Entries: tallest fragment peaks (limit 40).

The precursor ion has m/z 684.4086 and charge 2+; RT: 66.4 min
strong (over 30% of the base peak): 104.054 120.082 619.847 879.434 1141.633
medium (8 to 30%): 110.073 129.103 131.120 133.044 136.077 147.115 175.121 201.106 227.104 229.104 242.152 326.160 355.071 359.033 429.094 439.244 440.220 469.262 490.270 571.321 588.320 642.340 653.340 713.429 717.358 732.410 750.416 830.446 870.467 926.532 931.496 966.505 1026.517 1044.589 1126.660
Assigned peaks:
| m/z | ion |
|---|---|
| 129.103 | y1-H2O |
| 147.115 | y1 |
| 242.152 | b2 |
| 713.429 | y7 |
| 926.532 | y9 |
| 1126.660 | y11 |
Interpretation: LQTVNVPIIDGAK
Est. probability: 0.55
Alternatives: -

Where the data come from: This sample is of Homo sapiens origin. Experimental condition: strain: HK-2; material: cells. The protease here was trypsin. Fragment spectra were generated by HCD and measured on Q Exactive.